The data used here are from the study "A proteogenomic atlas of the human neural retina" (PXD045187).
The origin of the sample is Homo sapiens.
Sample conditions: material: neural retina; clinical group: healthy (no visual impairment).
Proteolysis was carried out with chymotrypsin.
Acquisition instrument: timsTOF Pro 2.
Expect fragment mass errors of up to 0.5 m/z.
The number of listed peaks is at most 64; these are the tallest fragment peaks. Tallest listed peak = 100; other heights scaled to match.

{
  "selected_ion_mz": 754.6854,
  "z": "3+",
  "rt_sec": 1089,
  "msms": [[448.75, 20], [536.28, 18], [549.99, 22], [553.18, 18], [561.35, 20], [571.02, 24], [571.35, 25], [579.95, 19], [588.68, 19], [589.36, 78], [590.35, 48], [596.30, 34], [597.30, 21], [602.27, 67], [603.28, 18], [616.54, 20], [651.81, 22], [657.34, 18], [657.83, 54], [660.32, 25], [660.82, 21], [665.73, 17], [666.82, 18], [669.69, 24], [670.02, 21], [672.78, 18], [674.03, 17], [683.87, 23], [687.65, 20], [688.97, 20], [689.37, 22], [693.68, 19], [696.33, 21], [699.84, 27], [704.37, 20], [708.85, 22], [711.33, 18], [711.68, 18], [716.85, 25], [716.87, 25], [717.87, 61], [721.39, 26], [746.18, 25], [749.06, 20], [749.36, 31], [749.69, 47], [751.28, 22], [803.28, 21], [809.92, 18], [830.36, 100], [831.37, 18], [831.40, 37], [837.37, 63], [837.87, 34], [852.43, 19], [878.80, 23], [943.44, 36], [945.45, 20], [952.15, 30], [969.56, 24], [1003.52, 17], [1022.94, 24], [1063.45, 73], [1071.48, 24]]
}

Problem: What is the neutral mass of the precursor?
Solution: M = (m/z − 1.00728) × 3 = 2261.034 Da.

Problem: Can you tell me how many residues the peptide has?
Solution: It contains 19 residues.

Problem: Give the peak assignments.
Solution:
y5 589.36
y6 +D 704.37
y9 +DDE 1063.45
y10^2 +K 596.30
y11^2 +Q 660.32
y12^2 +L 716.85
b5 602.27
b7 +ID 830.36
b8 +L 943.44
b9 +Q 1071.48
b9^2 536.28
b11^2 +KD 657.83
b14^2 +DED 837.37
y5-18 571.35
b5 iso1 603.28
b7 iso1 831.37

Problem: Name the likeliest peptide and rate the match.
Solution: SRQDDIDLQKDDEDTREAL (high, 99%)

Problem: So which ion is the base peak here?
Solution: The peak at m/z 830.36 comes from b7, that is, the first 7 residues (SRQDDID), charge 1+.

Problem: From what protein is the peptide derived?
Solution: Telomeric repeat-binding factor 2-interacting protein 1 (TERF2IP, Q9NYB0), residues 363 to 381.